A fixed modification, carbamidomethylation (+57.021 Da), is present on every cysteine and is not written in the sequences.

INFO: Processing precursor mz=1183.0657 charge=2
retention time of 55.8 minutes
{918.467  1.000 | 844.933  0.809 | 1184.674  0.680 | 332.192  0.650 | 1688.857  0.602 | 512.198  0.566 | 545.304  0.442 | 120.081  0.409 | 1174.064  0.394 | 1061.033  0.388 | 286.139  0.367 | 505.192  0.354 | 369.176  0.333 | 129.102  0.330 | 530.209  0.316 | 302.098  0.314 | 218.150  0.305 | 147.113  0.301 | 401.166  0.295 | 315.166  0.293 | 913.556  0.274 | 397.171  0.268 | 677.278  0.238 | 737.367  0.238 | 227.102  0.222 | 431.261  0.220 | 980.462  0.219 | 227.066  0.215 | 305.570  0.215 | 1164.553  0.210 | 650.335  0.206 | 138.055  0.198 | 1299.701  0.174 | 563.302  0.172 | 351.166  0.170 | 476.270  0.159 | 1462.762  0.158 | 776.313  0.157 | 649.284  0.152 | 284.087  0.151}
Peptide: EDGLDFPEYDGVDRVINVNAK (0.99)
Mods: none | Formula: C103H157N27O37 | Precursor mass error: -2.8 ppm | Explained intensity: 83% | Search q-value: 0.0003 | Organism: Mus musculus | Cleavage: one end was not made by the enzyme | Order not shown by the fragments: E1-D2, L4-D5, P7-E8, G11-D13, R14-I16
Identified fragments: 918.47 is y(16)++ | 844.93 is y(15)++ | 1184.67 is y(11)+ | 332.19 is y(3)+ | 1688.86 is y(15)+ | 512.20 is b(5)-H2O+ | 545.30 is y(5)+ | 120.08 is F immonium | 1174.06 is parent-H2O++ | 1061.03 is y(19)++ | 286.14 is internal-DGL | 505.19 is internal-PEYD | 129.10 is y(1)-H2O+ | 530.21 is b(5)+ | 302.10 is b(3)+ | 218.15 is y(2)+ | 147.11 is y(1)+ | 401.17 is internal-DGLD | 315.17 is y(3)-NH3+ | 913.56 is y(8)+ | 397.17 is b(4)-H2O+ | 677.28 is b(6)+ | 227.10 is internal-PE | 431.26 is y(4)+ | 227.07 is b(2)-H2O+ | 1299.70 is y(12)+ | 1462.76 is y(13)+ | 649.28 is a(6)+ | 284.09 is b(3)-H2O+

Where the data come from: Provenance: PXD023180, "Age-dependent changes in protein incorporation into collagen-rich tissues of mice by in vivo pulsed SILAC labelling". Organism(s): Mus musculus. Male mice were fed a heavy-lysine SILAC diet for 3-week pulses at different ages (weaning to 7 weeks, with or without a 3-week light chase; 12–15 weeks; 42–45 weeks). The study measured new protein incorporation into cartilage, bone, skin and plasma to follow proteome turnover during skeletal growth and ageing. Sample details: treatment: pulsed SILAC heavy lysine diet. Proteins were digested with trypsin. The experiment used HCD for fragmentation.